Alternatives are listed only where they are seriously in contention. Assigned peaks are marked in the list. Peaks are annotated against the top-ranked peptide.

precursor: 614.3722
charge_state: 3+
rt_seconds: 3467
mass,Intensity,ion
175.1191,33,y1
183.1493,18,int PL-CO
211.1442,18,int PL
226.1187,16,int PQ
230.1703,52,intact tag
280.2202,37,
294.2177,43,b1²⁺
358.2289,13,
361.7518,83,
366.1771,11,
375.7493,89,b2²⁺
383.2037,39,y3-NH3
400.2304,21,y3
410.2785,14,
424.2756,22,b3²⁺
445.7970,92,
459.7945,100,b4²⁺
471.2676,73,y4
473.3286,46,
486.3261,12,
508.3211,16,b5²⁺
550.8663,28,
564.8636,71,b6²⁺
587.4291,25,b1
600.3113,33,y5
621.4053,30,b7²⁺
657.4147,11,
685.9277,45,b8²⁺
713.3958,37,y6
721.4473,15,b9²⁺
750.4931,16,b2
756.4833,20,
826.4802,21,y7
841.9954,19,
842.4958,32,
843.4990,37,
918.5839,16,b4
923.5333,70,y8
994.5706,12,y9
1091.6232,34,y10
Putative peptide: [TMT6plex]-K[TMT6plex]YPAPLIEAPQR 99%
PTMs: a TMT 6/10/11-plex tag on the N-terminus and a TMT 6/10/11-plex tag on K1
Formula: C80[13C]8H143N19[15N]2O21
Monoisotopic mass: 1840.0976 Da
Explained intensity: 68%
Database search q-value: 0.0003

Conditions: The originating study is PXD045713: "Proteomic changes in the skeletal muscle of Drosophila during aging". Species of origin: Drosophila melanogaster. Recorded for this sample: run type: fraction series; strain: w1118; material: thorax (skeletal muscle), male; mixed conditions: age 1 week and 8 weeks; fraction: 4. Peptides were produced with trypsin as the protease. Recorded with HCD fragmentation (instrument: Orbitrap Fusion).